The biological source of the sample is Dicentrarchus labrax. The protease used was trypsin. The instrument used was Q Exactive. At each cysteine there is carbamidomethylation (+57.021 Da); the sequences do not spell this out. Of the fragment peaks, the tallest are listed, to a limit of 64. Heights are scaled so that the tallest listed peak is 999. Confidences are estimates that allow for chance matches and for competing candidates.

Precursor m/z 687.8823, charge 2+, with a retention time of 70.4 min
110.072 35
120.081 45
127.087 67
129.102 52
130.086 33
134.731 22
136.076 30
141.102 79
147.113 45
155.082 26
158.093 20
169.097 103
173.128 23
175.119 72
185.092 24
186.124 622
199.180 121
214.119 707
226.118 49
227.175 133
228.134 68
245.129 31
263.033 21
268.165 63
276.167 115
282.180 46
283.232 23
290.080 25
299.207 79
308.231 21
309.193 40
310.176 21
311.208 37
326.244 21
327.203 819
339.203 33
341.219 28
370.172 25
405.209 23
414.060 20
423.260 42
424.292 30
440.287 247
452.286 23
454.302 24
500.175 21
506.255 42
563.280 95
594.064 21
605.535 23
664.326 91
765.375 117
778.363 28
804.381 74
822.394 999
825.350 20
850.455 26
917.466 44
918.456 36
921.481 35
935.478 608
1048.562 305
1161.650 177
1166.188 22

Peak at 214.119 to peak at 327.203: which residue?
Here the gap is 113.084, a match for leucine or isoleucine (L/I) with its residue mass of 113.084.

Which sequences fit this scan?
{"NVLLIGTTGTETR": "almost certain"}

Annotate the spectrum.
{"y1 +R": 175.119, "y2 +T": 276.167, "y3 +E": 405.209, "y4 +T": 506.255, "y5 +G": 563.280, "y6 +T": 664.326, "y7 +T": 765.375, "y8 +G": 822.394, "y9 +I": 935.478, "y10 +L": 1048.562, "y11 +L": 1161.650, "b2 +NV": 214.119, "b3 +L": 327.203, "b4 +L": 440.287, "y1-17": 158.093, "y8-18": 804.381, "y9-18": 917.466, "y9-17": 918.456, "b3-18": 309.193, "b3-17": 310.176, "b4-17": 423.260, "a2": 186.124, "a3": 299.207, "LL-28 internal": 199.180, "LL internal": 227.175, "VLL internal": 326.244}

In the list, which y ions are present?
y1, y2, y3, y4, y5, y6, y7, y8, y9, y10 and y11.

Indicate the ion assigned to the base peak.
The annotation at m/z 822.394 is y8, which stands for the last 8 residues (GTTGTETR), charge 1+.

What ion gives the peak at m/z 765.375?
The identity of the m/z 765.375 peak is y7: the last 7 residues (TTGTETR), charge 1+.